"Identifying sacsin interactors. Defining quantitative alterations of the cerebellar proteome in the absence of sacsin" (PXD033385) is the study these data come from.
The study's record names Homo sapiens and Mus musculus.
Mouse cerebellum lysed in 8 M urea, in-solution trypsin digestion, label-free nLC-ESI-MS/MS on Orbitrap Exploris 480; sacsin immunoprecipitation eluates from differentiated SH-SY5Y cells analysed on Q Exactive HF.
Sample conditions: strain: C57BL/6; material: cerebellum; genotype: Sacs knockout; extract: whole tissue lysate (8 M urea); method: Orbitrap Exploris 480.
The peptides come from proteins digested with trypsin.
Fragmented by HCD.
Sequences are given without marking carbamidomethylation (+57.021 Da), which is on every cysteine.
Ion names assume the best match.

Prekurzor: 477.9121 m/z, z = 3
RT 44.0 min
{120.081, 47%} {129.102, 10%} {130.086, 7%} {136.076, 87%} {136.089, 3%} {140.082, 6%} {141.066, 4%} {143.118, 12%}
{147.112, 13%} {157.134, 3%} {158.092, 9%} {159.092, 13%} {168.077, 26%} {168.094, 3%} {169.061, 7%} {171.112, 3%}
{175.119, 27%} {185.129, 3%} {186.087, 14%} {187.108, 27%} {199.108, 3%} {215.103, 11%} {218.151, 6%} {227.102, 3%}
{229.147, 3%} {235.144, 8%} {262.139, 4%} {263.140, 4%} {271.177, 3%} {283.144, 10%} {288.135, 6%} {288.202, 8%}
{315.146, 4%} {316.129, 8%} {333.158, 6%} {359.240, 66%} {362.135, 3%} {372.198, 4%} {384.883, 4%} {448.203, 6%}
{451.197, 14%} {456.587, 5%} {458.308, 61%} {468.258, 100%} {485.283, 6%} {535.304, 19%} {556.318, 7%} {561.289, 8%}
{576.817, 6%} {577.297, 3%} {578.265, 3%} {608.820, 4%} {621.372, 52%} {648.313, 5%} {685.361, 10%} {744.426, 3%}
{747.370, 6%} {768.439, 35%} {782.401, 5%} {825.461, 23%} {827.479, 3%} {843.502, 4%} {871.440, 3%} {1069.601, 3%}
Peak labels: 147.112 is y1, 218.151 is y2, 448.203 is y4, 561.289 is y5, 747.370 is y6, 372.198 is b3, 485.283 is b4, 556.318 is b5, 685.361 is b6, 871.440 is b7, 129.102 is y1-18, 130.086 is y1-17, 468.258 is b4-17, 159.092 is immonium W
Ranking:
1. SRQLAEWLDDAK: secure
PTMs: none
Formula: C62H98N18O21
Monoisotopic mass: 1430.7154 Da
Precursor error: -0.6 ppm
Bond coverage: 8 of 11
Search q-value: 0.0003
Residues whose order the peaks leave open: S1-Q3